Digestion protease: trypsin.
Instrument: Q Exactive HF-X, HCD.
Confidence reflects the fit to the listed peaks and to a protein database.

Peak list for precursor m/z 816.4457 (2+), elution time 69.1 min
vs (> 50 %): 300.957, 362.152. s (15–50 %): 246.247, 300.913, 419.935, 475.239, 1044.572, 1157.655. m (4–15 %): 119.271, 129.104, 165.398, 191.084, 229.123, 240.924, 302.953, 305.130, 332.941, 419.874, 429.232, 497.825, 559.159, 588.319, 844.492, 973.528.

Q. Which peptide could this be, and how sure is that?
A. [Carbamyl]-FNGILAEGAEVIEVK
Reliability: 0.90

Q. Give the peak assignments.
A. {"y8": 844.492, "y9": 973.528, "y10": 1044.572, "y11": 1157.655, "b1": 191.084, "b2": 305.130, "b3": 362.152, "b4": 475.239, "b5": 588.319, "y1-H2O": 129.104, "int(EV)": 229.123}

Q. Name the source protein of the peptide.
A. Small ribosomal subunit protein bS6 (rpsF, A0A1D2L7S2, Brochothrix thermosphacta), residues 26 to 40.

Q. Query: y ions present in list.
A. y8, y9, y10 and y11.

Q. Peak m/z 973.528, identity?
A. You are looking at y9 at m/z 973.528, which corresponds to the last 9 residues (EGAEVIEVK), charge 1+.